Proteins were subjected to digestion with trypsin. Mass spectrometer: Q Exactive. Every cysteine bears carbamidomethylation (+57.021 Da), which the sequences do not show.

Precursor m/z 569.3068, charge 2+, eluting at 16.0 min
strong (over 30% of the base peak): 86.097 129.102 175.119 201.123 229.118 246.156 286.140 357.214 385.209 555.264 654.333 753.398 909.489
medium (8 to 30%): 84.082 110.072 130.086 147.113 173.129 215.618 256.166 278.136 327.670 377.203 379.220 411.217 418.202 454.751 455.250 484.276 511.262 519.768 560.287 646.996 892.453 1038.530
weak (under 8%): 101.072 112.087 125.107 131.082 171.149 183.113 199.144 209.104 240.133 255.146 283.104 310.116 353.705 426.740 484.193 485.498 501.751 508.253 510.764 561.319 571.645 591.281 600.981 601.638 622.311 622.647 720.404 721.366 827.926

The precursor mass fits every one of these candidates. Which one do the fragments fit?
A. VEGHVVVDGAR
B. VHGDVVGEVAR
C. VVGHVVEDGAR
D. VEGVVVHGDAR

Best fit: D
Counting the matched b and y ions gives 12 for A, 6 for B, 9 for C and 20 for D.

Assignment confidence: confident
Peak annotations:
m/z 110.072: imm(H)
m/z 112.087: imm(R-NH3)
m/z 171.149: internal VV-CO
m/z 175.119: y1
m/z 199.144: internal VV
m/z 201.123: a2
m/z 229.118: b2
m/z 246.156: y2
m/z 256.166: internal GVV
m/z 278.136: y5(2+)
m/z 286.140: b3
m/z 310.116: internal HGD
m/z 327.670: y6(2+)
m/z 357.214: a4
m/z 377.203: y7(2+)
m/z 385.209: b4
m/z 418.202: y4
m/z 426.740: y8(2+)
m/z 455.250: y9(2+)
m/z 484.276: b5
m/z 510.764: y10-H2O(2+)
m/z 519.768: y10(2+)
m/z 555.264: y5
m/z 654.333: y6
m/z 720.404: b7
m/z 753.398: y7
m/z 892.453: b9
m/z 909.489: y9
m/z 1038.530: y10